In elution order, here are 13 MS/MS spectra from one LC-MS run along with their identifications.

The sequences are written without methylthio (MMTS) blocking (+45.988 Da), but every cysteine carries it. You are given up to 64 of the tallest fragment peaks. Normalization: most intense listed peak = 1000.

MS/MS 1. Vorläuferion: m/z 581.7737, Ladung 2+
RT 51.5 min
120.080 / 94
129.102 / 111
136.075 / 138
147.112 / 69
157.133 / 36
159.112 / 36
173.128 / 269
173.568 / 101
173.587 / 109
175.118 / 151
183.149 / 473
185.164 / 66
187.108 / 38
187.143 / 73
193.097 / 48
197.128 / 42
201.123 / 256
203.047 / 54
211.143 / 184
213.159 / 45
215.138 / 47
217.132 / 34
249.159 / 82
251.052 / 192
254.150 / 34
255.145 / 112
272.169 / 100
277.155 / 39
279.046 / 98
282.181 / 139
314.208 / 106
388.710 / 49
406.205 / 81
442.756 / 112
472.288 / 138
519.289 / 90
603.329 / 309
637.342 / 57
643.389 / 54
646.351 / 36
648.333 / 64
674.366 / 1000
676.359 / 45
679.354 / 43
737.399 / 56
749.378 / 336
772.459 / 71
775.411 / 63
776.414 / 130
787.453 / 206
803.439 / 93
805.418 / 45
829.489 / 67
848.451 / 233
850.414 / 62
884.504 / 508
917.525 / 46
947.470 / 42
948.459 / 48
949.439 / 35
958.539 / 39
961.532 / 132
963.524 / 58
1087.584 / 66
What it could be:
  CEPIAMTVPR: very strong
Molecular formula: C48H83N13O14S3; Monoisotopic mass: 1161.5345 Da; Share of listed intensity explained: 39%
Annotated peaks: {"175.118": "y1", "251.052": "a2", "255.145": "y2-NH3", "272.169": "y2", "279.046": "b2", "282.181": "internal PIA", "442.756": "y8++", "472.288": "y4", "603.329": "y5", "674.366": "y6", "787.453": "y7", "884.504": "y8"}
Apparently also in the isolation window: SLLVTELGSSR, 2+, precursor 581.33. Ions: b2 201.123, b3 314.208, y4 406.205, y5 519.289, y6 648.333, y7 749.378, y8 848.451, y9 961.532

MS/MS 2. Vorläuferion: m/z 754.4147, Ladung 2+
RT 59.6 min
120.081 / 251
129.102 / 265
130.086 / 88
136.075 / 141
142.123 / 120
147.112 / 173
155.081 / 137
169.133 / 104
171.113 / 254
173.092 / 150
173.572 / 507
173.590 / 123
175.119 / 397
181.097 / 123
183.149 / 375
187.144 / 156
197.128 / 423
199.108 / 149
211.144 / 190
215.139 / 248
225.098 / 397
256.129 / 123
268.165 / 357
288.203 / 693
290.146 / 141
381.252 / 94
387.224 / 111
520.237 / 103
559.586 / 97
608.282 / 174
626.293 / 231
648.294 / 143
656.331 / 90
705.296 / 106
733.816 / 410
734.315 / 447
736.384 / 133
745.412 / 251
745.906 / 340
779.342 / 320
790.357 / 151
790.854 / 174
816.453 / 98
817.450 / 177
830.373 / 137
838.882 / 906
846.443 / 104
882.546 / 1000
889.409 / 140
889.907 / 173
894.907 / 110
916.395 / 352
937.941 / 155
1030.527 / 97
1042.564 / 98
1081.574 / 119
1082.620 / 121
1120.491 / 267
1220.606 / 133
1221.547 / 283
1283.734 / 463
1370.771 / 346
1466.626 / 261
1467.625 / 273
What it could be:
  HSSNSLPGLIVDLR: strong
Molecular formula: C65H110N20O21; Monoisotopic mass: 1506.8154 Da; Share of listed intensity explained: 31%
Annotated peaks: {"175.119": "y1", "225.098": "b2", "268.165": "internal LPG", "288.203": "y2", "381.252": "internal LPGL", "608.282": "b6-H2O", "626.293": "b6", "745.412": "precursor-H2O++", "745.906": "precursor-NH3++", "882.546": "y8", "1283.734": "y12", "1370.771": "y13"}

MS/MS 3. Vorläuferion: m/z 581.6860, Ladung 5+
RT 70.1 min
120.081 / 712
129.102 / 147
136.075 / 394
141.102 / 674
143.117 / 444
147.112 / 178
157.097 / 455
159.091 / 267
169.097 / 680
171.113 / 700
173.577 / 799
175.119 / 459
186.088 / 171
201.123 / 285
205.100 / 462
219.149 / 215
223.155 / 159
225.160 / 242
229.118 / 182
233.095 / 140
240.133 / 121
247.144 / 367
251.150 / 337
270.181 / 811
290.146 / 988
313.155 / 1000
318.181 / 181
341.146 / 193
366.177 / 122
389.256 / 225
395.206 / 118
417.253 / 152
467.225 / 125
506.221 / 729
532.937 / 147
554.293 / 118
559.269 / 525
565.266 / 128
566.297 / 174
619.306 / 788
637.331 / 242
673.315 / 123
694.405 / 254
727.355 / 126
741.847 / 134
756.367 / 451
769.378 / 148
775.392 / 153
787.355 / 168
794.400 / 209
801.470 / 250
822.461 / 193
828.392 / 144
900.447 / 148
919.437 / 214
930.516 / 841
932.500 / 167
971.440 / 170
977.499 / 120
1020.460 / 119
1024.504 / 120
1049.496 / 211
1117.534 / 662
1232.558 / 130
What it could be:
  APAVGQFWHVTDLHLDPTYHITDDR: very strong
Molecular formula: C132H190N36O39; Monoisotopic mass: 2903.3991 Da; Share of listed intensity explained: 55%
Annotated peaks: {"120.081": "imm F", "129.102": "internal VG-CO", "136.075": "imm Y", "141.102": "a2", "143.117": "internal AV-CO", "157.097": "internal VG", "159.091": "imm W", "169.097": "b2", "171.113": "internal AV", "175.119": "y1", "186.088": "internal GQ", "201.123": "internal VT", "223.155": "internal LH-CO", "229.118": "internal DL", "240.133": "b3", "251.150": "internal LH", "290.146": "y2", "366.177": "internal DLH", "467.225": "internal TDLH", "506.221": "y4", "559.269": "y9++", "619.306": "y5", "673.315": "y11++", "741.847": "y12++", "756.367": "y6", "919.437": "y7", "1020.460": "y8", "1024.504": "y17++", "1117.534": "y9", "1232.558": "y10"}

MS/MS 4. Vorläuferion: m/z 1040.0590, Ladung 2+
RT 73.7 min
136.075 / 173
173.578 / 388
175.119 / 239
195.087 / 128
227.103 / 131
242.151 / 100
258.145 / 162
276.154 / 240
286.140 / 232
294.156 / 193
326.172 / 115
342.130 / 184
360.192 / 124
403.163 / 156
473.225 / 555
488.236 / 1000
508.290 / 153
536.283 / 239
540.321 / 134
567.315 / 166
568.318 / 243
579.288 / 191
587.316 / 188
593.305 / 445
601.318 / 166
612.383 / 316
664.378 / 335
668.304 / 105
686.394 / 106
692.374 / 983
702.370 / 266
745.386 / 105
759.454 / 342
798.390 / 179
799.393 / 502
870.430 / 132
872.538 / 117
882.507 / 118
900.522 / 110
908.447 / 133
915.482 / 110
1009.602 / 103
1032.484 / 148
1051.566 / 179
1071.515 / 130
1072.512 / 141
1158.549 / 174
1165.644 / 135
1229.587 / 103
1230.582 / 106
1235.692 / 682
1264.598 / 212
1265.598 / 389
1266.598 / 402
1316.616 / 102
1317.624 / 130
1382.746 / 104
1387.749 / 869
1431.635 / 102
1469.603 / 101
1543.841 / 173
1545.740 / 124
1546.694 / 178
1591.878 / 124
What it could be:
  GIDIHGVPYVINVTLPDEK: very strong
Molecular formula: C95H151N23O29; Monoisotopic mass: 2078.1048 Da; Share of listed intensity explained: 45%
Annotated peaks: {"136.075": "imm Y", "258.145": "a3", "276.154": "y2", "286.140": "b3", "294.156": "internal HGV", "326.172": "internal LPD", "342.130": "internal PDE", "360.192": "internal VPY", "488.236": "y4", "508.290": "a5", "536.283": "b5", "587.316": "internal PYVIN", "593.305": "b6", "601.318": "y5", "664.378": "a7", "692.374": "b7", "702.370": "y6", "915.482": "y8", "1051.566": "b10", "1387.749": "y12", "1543.841": "y14", "1591.878": "b15"}

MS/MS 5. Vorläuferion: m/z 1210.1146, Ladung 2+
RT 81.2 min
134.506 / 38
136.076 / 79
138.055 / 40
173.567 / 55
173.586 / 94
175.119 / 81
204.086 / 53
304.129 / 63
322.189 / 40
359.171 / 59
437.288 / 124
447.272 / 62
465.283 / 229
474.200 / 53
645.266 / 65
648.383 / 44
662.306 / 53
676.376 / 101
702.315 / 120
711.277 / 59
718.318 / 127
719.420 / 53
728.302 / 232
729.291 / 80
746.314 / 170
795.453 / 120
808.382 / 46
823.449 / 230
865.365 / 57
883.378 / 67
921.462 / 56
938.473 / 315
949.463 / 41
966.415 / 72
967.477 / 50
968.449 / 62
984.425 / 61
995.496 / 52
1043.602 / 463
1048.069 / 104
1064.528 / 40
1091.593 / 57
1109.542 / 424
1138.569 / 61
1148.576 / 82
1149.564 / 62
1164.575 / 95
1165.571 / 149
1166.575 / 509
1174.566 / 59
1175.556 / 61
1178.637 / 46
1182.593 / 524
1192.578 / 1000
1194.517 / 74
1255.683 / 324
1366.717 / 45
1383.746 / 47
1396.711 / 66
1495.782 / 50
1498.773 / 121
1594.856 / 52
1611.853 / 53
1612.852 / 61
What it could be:
  ASYISSAQLDQPDPGAVAAAAIFR: strong
Molecular formula: C107H167N29O35; Monoisotopic mass: 2418.2179 Da; Share of listed intensity explained: 21%
Annotated peaks: {"136.076": "imm Y", "175.119": "y1", "304.129": "b3-H2O", "322.189": "y2", "648.383": "y6", "662.306": "b7-H2O", "719.420": "y7", "808.382": "b8", "921.462": "b9", "1043.602": "y11", "1164.575": "b11", "1255.683": "y13", "1366.717": "y14-NH3", "1383.746": "y14", "1498.773": "y15", "1611.853": "y16", "1612.852": "y16 iso1"}

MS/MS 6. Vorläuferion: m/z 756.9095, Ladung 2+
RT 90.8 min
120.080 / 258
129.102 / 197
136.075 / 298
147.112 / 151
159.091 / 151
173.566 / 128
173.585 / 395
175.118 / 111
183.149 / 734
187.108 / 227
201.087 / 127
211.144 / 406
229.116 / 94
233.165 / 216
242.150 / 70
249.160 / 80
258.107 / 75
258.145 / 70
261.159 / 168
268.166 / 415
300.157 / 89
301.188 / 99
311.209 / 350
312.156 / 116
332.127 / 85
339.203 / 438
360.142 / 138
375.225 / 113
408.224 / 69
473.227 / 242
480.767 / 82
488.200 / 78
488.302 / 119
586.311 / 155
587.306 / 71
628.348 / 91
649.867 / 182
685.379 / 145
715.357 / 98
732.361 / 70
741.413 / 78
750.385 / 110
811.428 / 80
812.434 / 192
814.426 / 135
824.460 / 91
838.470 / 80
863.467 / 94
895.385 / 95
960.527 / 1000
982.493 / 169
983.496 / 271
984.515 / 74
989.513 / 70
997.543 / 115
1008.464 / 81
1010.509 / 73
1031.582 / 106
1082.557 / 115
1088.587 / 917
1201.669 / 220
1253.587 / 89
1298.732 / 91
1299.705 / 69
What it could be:
  DVPLGAPLCIIVEK: very strong
Molecular formula: C68H117N15O19S2; Monoisotopic mass: 1511.8092 Da; Share of listed intensity explained: 46%
Annotated peaks: {"129.102": "y1-H2O", "147.112": "y1", "187.108": "a2", "242.150": "internal LGA", "258.145": "y2-H2O", "268.166": "internal PLG", "312.156": "b3", "339.203": "internal PLGA", "360.142": "internal PLC", "375.225": "y3", "473.227": "internal PLCI", "480.767": "y8++", "488.302": "y4", "586.311": "internal PLCII", "649.867": "y12++", "685.379": "internal PLCIIV", "750.385": "y6", "863.467": "y7", "960.527": "y8", "1031.582": "y9", "1088.587": "y10", "1201.669": "y11", "1298.732": "y12"}

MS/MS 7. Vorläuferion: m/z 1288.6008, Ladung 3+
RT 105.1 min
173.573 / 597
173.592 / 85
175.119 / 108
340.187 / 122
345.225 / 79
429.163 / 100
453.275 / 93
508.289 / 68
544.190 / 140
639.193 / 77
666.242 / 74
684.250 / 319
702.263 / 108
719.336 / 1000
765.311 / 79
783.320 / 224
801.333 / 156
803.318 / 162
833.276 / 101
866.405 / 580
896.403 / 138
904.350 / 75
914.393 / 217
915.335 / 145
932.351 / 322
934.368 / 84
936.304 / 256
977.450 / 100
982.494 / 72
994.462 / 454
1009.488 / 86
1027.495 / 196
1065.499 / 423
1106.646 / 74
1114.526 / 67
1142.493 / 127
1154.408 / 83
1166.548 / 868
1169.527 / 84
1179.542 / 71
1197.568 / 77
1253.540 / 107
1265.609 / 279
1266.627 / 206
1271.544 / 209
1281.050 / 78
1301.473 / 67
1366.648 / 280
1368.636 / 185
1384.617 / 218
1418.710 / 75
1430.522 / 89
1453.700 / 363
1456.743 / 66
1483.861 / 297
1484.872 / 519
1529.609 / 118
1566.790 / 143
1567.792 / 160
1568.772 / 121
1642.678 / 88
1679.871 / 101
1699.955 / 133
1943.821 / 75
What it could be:
  VTEDENDEPIEIPSEDDGTVLLSTVTAQFPGACGLR: strong
Molecular formula: C163H259N41O63S2; Monoisotopic mass: 3862.7765 Da; Share of listed intensity explained: 54%
Annotated peaks: {"175.119": "y1", "340.187": "internal EPI", "345.225": "y3", "429.163": "internal PSED", "453.275": "internal PIEI", "544.190": "internal PSEDD", "719.336": "y7", "803.318": "b7", "866.405": "y8", "915.335": "b8-NH3", "932.351": "b8", "977.450": "y9-NH3", "994.462": "y9", "1065.499": "y10", "1142.493": "b10", "1166.548": "y11", "1253.540": "b11-H2O", "1265.609": "y12", "1271.544": "b11", "1366.648": "y13", "1384.617": "b12", "1453.700": "y14", "1566.790": "y15", "1567.792": "y15 iso1", "1679.871": "y16"}

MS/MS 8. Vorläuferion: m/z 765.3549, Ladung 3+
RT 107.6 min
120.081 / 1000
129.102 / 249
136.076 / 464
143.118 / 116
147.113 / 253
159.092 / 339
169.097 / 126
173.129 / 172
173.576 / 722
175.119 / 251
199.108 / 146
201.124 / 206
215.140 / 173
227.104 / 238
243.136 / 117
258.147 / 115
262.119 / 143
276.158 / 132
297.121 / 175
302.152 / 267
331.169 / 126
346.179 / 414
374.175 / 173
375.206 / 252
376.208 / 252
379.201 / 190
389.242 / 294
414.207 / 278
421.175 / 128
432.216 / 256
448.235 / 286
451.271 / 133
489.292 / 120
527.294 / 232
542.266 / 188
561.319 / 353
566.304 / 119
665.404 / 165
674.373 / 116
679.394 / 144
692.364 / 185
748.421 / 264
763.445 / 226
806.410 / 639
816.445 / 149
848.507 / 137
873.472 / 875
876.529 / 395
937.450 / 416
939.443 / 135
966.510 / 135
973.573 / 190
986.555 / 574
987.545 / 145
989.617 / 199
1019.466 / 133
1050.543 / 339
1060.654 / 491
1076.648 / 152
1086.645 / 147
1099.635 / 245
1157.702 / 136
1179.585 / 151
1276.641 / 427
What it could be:
  ATFMYEQFPELMNMLWSR: very strong
Molecular formula: C105H152N24O28S3; Monoisotopic mass: 2293.0370 Da; Share of listed intensity explained: 33%
Annotated peaks: {"120.081": "imm F", "136.076": "imm Y", "159.092": "imm W", "175.119": "y1", "302.152": "b3-H2O", "374.175": "internal FPE", "421.175": "internal YEQ", "448.235": "y3", "561.319": "y4", "692.364": "y5", "806.410": "y6", "937.450": "y7", "1050.543": "y8", "1179.585": "y9", "1276.641": "y10"}

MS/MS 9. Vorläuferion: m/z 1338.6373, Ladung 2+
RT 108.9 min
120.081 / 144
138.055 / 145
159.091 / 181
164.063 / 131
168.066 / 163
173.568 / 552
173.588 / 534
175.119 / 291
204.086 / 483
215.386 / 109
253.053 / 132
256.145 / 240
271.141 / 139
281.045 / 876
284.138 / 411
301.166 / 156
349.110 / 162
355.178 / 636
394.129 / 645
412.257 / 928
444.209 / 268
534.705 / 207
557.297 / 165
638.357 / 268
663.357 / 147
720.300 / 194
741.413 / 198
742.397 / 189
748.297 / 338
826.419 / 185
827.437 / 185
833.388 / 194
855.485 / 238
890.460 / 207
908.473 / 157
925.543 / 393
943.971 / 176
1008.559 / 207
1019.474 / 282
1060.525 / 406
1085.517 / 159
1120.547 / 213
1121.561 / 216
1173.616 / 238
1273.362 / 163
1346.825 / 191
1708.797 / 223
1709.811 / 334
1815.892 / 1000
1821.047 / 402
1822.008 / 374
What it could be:
  CMLLPWAPADMLDLSFSTPEPPAK: strong
Molecular formula: C121H186N26O34S4; Monoisotopic mass: 2675.2508 Da; Share of listed intensity explained: 39%
Annotated peaks: {"120.081": "imm F", "159.091": "imm W", "253.053": "a2", "281.045": "b2", "355.178": "internal PWA", "394.129": "b3", "412.257": "y4", "638.357": "y6", "826.419": "y8", "943.971": "y18++", "1060.525": "y10", "1085.517": "y20++", "1173.616": "y11", "1815.892": "y17"}

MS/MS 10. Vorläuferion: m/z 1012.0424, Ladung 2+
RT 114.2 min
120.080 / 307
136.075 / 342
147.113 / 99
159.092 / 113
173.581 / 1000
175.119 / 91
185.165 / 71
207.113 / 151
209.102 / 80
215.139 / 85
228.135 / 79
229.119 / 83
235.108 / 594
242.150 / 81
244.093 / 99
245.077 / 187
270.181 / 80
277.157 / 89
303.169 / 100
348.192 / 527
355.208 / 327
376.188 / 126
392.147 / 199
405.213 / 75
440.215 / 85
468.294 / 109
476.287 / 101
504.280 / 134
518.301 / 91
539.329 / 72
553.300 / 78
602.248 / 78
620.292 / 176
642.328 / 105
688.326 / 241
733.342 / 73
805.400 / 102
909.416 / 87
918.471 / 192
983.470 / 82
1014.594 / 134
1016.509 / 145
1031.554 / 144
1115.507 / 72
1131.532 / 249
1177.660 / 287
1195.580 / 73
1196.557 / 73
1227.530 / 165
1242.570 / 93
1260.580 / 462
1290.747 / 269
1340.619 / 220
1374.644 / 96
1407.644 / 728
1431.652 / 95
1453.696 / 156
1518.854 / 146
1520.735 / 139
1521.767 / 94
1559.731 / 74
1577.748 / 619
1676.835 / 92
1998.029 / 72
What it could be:
  EDFLDILYDIHYILIK: very strong
Molecular formula: C98H147N19O27; Monoisotopic mass: 2022.0714 Da; Share of listed intensity explained: 19%
Annotated peaks: {"120.080": "imm F", "136.075": "imm Y", "147.113": "y1", "245.077": "b2", "392.147": "b3", "602.248": "b5-H2O", "733.342": "b6", "1014.594": "y8", "1177.660": "y9", "1290.747": "y10", "1374.644": "b11", "1518.854": "y12"}

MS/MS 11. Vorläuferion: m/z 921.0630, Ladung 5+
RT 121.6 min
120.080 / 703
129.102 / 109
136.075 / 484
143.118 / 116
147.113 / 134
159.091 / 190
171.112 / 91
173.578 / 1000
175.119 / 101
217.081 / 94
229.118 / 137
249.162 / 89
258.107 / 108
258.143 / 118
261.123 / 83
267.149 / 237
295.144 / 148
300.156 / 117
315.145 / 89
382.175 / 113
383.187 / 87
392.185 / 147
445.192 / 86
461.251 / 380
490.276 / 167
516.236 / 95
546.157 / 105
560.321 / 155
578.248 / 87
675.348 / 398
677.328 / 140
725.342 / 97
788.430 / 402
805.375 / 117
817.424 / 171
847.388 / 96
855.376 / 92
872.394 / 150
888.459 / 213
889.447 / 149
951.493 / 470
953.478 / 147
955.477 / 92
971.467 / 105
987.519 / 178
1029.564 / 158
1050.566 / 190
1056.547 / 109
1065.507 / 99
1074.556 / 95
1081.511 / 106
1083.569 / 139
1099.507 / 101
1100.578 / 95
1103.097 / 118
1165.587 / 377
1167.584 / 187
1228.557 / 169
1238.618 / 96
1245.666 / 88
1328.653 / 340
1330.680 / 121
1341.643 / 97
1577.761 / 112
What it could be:
  FFSPYTEVQEFAIVPLHAAPTEAVSEIDALYDVYLDVWQK: strong
Molecular formula: C218H314N46O64; Monoisotopic mass: 4600.2730 Da; Share of listed intensity explained: 60%
Annotated peaks: {"120.080": "imm F", "129.102": "y1-H2O", "136.075": "imm Y", "143.118": "internal AV-CO", "147.113": "y1", "159.091": "imm W", "171.112": "internal AV", "217.081": "internal SE", "229.118": "internal EV", "258.107": "internal QE", "258.143": "y2-NH3", "261.123": "internal PY", "267.149": "a2", "295.144": "b2", "300.156": "internal EAV", "315.145": "internal WQ", "382.175": "b3", "392.185": "internal LYD", "445.192": "internal SEID", "461.251": "y3", "490.276": "internal PLHAA", "560.321": "y4", "675.348": "y5", "788.430": "y6", "872.394": "b7", "951.493": "y7", "1050.566": "y8", "1074.556": "b19++", "1081.511": "b9-H2O", "1099.507": "b9", "1165.587": "y9", "1228.557": "b10", "1328.653": "y10"}

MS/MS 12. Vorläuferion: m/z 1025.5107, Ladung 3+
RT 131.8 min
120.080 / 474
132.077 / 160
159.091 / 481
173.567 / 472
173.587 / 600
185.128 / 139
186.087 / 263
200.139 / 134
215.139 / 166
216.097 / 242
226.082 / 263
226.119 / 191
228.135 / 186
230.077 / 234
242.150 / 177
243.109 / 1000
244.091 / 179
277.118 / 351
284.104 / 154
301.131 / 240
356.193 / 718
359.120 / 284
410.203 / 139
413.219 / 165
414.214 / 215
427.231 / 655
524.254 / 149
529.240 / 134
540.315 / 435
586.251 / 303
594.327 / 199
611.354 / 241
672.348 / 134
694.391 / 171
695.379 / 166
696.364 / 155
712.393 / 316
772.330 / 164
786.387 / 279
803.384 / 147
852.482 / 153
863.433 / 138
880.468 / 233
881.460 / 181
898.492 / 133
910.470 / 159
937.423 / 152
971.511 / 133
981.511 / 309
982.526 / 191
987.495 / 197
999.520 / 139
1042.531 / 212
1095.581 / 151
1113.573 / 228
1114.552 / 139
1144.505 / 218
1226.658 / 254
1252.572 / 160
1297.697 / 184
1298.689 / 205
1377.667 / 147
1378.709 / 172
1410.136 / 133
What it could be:
  NQLALATWTIQGVANALSGDIWNIDNEF: strong
Molecular formula: C138H208N36O44; Monoisotopic mass: 3073.5145 Da; Share of listed intensity explained: 61%
Annotated peaks: {"120.080": "imm F", "159.091": "imm W", "185.128": "internal LA", "186.087": "internal QG", "200.139": "internal NI-CO", "215.139": "internal TI", "226.082": "b2-NH3", "228.135": "internal NI", "230.077": "internal DN", "242.150": "internal QL", "243.109": "b2", "277.118": "y2-H2O", "301.131": "internal WN", "356.193": "b3", "359.120": "internal DNE", "410.203": "b4-NH3", "414.214": "internal IWN", "427.231": "b4", "529.240": "internal DIWN", "540.315": "b5", "594.327": "b6-NH3", "611.354": "b6", "694.391": "b7-H2O", "695.379": "b7-NH3", "712.393": "b7", "880.468": "b8-H2O", "881.460": "b8-NH3", "898.492": "b8", "937.423": "y7", "981.511": "b9-H2O", "987.495": "y27+++", "999.520": "b9", "1095.581": "b10-NH3", "1297.697": "b12"}

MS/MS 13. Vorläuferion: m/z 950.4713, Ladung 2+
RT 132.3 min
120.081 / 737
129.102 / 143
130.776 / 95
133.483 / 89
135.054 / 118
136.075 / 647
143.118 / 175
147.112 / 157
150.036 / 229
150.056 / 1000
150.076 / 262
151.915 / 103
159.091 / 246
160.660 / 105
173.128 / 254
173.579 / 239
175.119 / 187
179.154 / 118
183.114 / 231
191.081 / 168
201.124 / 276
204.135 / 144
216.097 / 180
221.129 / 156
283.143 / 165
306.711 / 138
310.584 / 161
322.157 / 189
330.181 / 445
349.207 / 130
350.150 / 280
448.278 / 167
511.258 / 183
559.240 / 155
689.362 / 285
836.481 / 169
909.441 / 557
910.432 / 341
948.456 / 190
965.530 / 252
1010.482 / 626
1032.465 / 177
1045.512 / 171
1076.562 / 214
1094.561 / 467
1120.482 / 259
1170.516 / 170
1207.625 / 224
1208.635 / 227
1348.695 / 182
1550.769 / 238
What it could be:
  YWSQQIEESTTVVTTK: very strong
Molecular formula: C84H130N20O30; Monoisotopic mass: 1898.9262 Da; Share of listed intensity explained: 29%
Annotated peaks: {"129.102": "y1-H2O", "136.075": "imm Y", "147.112": "y1", "159.091": "imm W", "322.157": "a2", "349.207": "y3", "350.150": "b2", "448.278": "y4", "836.481": "y8", "965.530": "y9", "1076.562": "y10-H2O", "1094.561": "y10", "1207.625": "y11", "1208.635": "y11 iso1", "1550.769": "y14"}

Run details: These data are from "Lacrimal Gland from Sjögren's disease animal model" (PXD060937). The sample under study is from Mus musculus. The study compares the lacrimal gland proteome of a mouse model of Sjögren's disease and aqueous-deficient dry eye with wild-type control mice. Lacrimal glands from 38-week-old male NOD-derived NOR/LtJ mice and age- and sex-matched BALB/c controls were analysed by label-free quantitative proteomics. The sample: material: lacrimal gland; strain: NOR/LtJ (NOD-derived); health: Sjögren's disease model (dry eye); time: 38 weeks of age; extract: urea lysate, S-Trap tryptic digest. Digestion was done with trypsin. Instrument: Orbitrap Fusion ETD (fragmentation by HCD).